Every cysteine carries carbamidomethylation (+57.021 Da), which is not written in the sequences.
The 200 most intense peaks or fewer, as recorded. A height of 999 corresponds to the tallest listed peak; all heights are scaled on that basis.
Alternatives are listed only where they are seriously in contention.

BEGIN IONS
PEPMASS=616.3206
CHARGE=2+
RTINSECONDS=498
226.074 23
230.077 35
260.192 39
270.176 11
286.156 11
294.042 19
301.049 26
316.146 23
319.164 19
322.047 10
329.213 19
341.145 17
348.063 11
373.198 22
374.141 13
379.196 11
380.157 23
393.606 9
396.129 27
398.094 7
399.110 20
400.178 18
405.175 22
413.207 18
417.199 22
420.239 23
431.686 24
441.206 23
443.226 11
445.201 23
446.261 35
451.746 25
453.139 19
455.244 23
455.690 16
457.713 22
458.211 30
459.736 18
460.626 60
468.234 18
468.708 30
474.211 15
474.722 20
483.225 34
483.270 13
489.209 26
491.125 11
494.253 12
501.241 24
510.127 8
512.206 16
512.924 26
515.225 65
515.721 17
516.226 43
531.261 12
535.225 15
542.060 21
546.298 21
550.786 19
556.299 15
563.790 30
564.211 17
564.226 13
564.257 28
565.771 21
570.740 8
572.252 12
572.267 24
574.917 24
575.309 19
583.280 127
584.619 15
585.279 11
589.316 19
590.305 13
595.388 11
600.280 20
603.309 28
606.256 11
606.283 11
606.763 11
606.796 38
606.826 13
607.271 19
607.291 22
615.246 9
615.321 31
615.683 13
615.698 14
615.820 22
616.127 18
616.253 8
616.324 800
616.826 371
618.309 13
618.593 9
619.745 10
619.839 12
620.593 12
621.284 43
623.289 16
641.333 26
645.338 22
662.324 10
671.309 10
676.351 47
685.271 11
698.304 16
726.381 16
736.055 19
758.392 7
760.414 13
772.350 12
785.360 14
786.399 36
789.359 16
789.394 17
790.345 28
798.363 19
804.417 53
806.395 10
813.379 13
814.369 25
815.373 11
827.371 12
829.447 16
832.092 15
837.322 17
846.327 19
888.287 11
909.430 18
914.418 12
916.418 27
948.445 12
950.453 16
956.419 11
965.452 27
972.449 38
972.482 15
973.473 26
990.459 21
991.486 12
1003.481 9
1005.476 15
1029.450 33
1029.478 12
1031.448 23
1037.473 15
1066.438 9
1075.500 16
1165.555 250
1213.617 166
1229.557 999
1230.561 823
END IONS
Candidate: KIDAQTEADIK
Conf.: very low, 30%
Neutral mass: 1230.627 Da
Fragment matches:
y7	804.417
y6	676.351
y2	260.192
b9	972.449
b7	786.399
y4	446.261
y9	990.459
a3	329.213
y5	575.309
b5	556.299

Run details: Cleaved with trypsin.